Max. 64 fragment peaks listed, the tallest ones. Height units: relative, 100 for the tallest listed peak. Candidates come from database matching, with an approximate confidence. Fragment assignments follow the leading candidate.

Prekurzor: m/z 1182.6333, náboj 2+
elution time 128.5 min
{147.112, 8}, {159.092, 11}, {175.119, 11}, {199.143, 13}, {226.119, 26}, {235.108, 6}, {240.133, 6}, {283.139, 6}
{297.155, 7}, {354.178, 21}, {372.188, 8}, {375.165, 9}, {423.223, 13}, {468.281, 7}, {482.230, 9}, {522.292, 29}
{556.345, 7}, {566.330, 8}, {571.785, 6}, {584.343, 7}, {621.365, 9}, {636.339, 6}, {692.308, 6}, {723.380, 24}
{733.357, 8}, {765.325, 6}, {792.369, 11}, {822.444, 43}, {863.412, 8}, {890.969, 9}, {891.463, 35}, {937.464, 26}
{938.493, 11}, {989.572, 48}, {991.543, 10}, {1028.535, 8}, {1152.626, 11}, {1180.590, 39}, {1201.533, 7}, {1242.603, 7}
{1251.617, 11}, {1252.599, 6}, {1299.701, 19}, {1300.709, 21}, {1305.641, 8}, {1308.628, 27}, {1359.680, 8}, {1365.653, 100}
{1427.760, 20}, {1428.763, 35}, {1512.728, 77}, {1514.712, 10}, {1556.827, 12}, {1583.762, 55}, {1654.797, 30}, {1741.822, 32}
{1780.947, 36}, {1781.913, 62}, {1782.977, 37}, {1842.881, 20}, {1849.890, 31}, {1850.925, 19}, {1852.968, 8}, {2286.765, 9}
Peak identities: 147.112 -> y1 +K | 423.223 -> y3 +FE | 522.292 -> y4 +V | 621.365 -> y5 +V | 989.572 -> y9 | 1152.626 -> y10 +Y | 1299.701 -> y11 +F | 1427.760 -> y13 +GA | 1780.947 -> y17 | 890.969 -> y17++ | 199.143 -> b2 +VV | 584.343 -> b7 | 566.330 -> b7-H2O | 556.345 -> a7 | 1300.709 -> y11 13C | 1428.763 -> y13 13C
Possible identities: {"VVLGGSAPQGAGAFYPATVVVFEK": "90%"}
Modifications: none
Elemental formula: C111H170N26O31
Calculated mass: 2363.2525 Da
Intensity explained: 24%
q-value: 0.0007
From protein: Succinate-semialdehyde dehydrogenase (B9G79_09450, A0A1Z3N8H6)
Residues: 319-342
Protein's organism: Bdellovibrio bacteriovorus

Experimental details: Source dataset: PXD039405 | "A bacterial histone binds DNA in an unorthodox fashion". The sample: organism: Bdellovibrio bacteriovorus; material: cells; extract: whole cell extract; method: Q Exactive, HCD, 120 min gradient. Digested with trypsin. Dissociation method: HCD.